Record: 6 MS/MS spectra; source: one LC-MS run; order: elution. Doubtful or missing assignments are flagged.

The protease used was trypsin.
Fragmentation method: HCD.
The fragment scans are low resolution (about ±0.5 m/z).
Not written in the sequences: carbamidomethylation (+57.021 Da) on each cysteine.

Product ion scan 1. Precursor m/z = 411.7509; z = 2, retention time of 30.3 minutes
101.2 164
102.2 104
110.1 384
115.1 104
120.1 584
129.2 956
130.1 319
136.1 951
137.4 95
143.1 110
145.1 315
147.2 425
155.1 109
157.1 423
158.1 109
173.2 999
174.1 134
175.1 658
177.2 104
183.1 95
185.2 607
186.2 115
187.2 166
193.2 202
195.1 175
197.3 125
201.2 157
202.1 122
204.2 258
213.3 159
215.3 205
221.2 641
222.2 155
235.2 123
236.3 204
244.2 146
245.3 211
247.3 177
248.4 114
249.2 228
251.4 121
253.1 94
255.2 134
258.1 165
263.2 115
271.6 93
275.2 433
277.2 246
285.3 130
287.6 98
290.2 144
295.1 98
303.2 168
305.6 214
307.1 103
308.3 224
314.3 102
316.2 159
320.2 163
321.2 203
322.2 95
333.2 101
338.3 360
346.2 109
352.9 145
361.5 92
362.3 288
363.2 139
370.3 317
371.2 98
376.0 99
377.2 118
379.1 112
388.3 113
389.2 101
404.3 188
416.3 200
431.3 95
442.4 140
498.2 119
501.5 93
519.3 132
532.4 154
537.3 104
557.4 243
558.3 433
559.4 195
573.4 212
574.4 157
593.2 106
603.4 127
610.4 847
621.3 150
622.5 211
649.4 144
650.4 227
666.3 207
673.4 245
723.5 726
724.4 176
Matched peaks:
Imm-H: 110.1
a2: 129.2
b2: 157.1
y1: 175.1
y5: 666.3
y6: 723.5
y6 isotope: 724.4
Best match: VGILQHR
Probability correct: 80%

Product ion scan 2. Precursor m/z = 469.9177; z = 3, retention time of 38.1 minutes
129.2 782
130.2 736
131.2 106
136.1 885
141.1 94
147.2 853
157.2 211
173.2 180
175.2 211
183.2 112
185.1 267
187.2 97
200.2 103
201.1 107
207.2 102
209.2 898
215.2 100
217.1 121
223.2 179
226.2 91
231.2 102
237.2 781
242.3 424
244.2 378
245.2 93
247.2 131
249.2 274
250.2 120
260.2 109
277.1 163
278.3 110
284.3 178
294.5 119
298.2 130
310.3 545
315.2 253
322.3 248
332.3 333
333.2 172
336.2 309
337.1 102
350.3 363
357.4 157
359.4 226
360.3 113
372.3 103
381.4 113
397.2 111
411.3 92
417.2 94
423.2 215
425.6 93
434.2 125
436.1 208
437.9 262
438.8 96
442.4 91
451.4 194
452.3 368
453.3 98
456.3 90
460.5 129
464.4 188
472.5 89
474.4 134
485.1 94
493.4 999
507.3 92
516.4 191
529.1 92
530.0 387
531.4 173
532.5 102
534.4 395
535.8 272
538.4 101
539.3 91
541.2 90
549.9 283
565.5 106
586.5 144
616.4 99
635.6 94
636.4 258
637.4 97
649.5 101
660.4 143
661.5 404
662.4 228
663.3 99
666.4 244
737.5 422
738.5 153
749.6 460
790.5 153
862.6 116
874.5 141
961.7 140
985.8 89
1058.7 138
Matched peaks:
y1-H2O: 129.2
Imm-Y: 136.1
y1: 147.2
a2: 209.2
b2: 237.2
y2: 310.3
a3: 322.3
b3-H2O: 332.3
b6²⁺: 336.2
b3: 350.3
b8²⁺: 436.1
y7²⁺: 437.9
b9²⁺: 493.4
b5-H2O: 516.4
y9²⁺: 530.0
b5: 534.4
y4: 538.4
b10²⁺: 549.9
y10²⁺: 586.5
y5: 666.4
y6: 737.5
y6 isotope: 738.5
y7: 874.5
y9: 1058.7
Best match: HVLPSHAQDIYK
Probability correct: 99%
Bonds covered: 9 of 11; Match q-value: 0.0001

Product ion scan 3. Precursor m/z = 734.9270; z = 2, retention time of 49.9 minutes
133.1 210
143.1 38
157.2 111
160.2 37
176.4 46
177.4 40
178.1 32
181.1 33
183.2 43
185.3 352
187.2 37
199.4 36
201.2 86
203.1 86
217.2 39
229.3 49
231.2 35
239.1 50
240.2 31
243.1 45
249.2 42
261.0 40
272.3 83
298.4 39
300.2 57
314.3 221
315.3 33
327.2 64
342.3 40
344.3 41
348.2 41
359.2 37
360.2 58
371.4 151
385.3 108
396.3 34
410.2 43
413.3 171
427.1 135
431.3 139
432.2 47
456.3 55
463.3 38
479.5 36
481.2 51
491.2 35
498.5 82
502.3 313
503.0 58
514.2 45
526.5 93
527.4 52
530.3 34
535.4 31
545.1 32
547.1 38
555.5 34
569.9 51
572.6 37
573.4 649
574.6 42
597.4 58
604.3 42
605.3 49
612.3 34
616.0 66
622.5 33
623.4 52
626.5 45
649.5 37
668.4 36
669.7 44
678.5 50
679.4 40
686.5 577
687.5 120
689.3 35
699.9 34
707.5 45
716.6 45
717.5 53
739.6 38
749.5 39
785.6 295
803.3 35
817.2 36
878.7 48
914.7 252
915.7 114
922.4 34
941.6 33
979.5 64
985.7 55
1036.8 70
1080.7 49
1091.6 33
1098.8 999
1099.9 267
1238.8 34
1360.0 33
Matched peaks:
y1-H2O: 157.2
b3 or y3: 371.4
y9: 985.7
y10: 1098.8
y10 isotope: 1099.9
Best match: LKELGDKVTNPVR
Probability correct: 35%

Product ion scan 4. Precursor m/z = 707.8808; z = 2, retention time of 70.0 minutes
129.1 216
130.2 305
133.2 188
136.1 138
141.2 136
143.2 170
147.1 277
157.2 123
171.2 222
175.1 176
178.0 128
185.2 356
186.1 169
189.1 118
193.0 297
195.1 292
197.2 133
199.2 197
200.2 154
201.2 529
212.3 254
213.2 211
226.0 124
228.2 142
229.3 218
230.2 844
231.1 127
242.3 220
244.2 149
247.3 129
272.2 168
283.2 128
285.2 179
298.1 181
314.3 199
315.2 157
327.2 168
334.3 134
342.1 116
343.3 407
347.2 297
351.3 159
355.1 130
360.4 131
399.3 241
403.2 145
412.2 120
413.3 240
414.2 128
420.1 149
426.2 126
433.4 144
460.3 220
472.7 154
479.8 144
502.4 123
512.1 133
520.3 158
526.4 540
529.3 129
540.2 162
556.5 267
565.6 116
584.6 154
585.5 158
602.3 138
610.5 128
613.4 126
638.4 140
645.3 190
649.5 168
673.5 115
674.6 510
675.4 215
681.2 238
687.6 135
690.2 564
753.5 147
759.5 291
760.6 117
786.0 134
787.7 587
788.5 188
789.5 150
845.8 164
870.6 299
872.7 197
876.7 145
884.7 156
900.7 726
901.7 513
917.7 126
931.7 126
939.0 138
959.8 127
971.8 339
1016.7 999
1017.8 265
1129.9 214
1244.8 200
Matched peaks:
y1-H2O: 157.2
y1: 175.1
b2: 201.2
b4: 399.3
y4: 460.3
y8: 959.8
y9: 1016.7
y9 isotope: 1017.8
Best match: EATPGKEIEAITR
Probability correct: 60%
Lower-ranked matches: IDNATLAELDALR, probability 5%

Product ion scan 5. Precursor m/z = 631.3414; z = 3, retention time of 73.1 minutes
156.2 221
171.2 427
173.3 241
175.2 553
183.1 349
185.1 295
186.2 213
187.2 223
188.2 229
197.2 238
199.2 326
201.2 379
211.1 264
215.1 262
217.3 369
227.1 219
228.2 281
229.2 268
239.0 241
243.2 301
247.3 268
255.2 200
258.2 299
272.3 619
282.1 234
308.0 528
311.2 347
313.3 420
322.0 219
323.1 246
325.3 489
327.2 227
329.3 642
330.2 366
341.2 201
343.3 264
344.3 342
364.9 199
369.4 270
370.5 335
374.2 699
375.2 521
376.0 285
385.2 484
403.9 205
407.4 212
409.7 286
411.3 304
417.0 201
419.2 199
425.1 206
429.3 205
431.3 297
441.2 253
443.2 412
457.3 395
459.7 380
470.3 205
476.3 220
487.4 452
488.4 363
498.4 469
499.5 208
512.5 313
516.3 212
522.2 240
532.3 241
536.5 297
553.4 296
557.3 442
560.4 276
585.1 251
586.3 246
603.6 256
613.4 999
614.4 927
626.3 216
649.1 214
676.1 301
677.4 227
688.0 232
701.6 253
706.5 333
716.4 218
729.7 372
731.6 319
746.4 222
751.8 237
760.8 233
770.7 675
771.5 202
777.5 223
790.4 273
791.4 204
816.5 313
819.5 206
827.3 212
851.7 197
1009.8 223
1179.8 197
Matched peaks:
y1: 175.2
a2: 187.2
b2-H2O: 197.2
b2: 215.1
y5²⁺: 308.0
y2-H2O: 313.3
y13³⁺ or y4-NH3: 498.4
Best match: LTDAGHQVNNVEVIARR
Probability correct: 99%
Bonds covered: 3 of 16; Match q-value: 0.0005

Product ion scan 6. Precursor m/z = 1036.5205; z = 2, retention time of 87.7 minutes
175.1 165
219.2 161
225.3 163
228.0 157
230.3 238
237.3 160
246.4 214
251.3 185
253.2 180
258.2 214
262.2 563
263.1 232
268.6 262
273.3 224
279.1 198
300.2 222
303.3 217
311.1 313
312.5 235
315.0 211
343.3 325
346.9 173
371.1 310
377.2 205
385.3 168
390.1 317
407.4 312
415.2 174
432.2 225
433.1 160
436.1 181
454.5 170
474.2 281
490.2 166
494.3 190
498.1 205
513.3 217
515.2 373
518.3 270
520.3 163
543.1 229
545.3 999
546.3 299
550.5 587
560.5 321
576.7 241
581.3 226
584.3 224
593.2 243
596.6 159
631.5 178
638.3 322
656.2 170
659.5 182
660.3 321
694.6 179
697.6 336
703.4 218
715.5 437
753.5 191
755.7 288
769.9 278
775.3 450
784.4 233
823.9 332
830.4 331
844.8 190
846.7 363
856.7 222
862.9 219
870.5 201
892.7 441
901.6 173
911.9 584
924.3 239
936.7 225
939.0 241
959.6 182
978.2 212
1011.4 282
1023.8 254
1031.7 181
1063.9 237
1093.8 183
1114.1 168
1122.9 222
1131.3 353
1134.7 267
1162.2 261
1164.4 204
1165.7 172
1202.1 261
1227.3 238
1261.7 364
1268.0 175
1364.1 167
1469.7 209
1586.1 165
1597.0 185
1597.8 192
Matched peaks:
y1: 175.1
y2-H2O: 258.2
b2: 262.2
y3: 377.2
b3: 390.1
y5: 545.3
y5 isotope: 546.3
b6-NH3: 656.2
y6: 660.3
y7: 775.3
y9: 959.6
Best match: NM(+15.99)QPGETLLIIADDPATTR
Probability correct: 99%
Bonds covered: 8 of 18; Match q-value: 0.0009